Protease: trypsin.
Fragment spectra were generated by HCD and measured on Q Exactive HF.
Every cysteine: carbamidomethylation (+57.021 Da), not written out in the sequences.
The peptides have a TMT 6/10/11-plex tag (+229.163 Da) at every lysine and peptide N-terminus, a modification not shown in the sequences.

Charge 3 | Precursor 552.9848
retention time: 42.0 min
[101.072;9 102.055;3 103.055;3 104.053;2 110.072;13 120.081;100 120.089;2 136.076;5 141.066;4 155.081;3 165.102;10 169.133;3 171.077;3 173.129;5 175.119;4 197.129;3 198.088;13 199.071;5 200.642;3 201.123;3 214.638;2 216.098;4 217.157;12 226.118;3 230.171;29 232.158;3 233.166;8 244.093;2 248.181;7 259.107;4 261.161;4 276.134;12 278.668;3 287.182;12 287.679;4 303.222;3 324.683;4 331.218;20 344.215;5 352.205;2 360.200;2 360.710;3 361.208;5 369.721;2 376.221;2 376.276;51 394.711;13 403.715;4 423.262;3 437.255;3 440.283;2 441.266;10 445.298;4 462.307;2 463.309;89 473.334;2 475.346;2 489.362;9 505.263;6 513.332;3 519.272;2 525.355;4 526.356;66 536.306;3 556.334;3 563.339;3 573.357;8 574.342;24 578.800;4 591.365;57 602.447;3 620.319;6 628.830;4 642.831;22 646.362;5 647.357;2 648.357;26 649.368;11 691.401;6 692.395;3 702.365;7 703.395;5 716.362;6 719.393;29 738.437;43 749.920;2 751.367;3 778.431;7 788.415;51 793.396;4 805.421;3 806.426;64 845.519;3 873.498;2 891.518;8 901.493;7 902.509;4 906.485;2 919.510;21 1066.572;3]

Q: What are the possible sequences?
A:
1. TPYGASIFQSK - near certain

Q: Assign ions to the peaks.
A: 101.072 imm. Q; 120.081 imm. F; 136.076 imm. Y; 173.129 internal SI-CO; 198.088 internal QS-H2O; 201.123 internal SI; 216.098 internal QS; 230.171 whole tag; 232.158 y2++; 233.166 internal IF-CO; 261.161 internal IF; 276.134 internal FQ; 287.182 y3-H2O++; 303.222 a1+; 331.218 b1+; 361.208 y4-NH3++; 369.721 y4++; 376.276 y1+; 445.298 y2-H2O+; 463.309 y2+; 563.339 a3+; 573.357 y3-H2O+; 574.342 y3-NH3+; 591.365 y3+; 648.357 b4+; 691.401 a5+; 719.393 b5+; 738.437 y4+; 778.431 a6+; 788.415 b6-H2O+; 806.426 b6+; 891.518 a7+; 901.493 b7-H2O+; 919.510 b7+; 1066.572 b8+

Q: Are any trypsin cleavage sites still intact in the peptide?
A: Zero.

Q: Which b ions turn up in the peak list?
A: b1, b4, b5, b6, b7 and b8.